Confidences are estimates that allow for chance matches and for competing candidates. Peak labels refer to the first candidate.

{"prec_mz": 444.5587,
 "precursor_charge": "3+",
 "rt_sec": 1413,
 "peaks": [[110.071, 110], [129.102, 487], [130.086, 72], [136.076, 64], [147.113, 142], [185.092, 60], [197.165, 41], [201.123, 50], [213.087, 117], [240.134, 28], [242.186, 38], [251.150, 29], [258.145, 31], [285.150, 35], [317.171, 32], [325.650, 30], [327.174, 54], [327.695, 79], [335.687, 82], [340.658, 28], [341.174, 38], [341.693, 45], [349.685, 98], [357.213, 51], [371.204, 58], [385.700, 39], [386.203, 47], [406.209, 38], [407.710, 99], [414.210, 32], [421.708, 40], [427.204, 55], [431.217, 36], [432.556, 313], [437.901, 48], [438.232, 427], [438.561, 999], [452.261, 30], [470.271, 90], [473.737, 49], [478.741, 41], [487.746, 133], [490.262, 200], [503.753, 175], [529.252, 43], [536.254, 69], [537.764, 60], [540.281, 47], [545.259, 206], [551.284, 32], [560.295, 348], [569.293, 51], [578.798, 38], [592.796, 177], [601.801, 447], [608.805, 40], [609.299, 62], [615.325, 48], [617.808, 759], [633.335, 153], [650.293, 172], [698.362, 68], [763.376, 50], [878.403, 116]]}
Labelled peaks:
m/z 617.808: y10^2
m/z 129.102: y1-H2O
m/z 560.295: y9^2
m/z 490.262: y4
m/z 503.753: y8^2
m/z 650.293: y5
m/z 147.113: y1
m/z 213.087: b2
m/z 878.403: y7
m/z 130.086: y1-NH3
m/z 609.299: y10-NH3^2
m/z 185.092: a2
m/z 569.293: b5
m/z 763.376: y6
m/z 386.203: y3-NH3
m/z 341.693: b6^2
m/z 529.252: b9^2
m/z 421.708: b7^2
m/z 608.805: y10-H2O^2
m/z 285.150: b5^2
m/z 551.284: b5-H2O
m/z 258.145: y2-NH3
m/z 325.650: y5^2
Sequences that fit:
* PDLKDLC(cam)SQQK: 0.99
PTMs: carbamidomethylation on C7
Precursor mass error: -0.6 ppm
Bonds covered: 9 of 10
Measured neutral mass: 1330.654 Da
Further peaks fit a co-eluting peptide: KLDFGHYVSHK, charge 3, m/z 444.23; its peaks: b2 242.186, b3 357.213, y3 371.204, y4 470.271, y5 633.335, b6 698.362

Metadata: Recorded for this sample: run type: standard. Tandem mass spectra were obtained by HCD. The peptides are synthetic standards.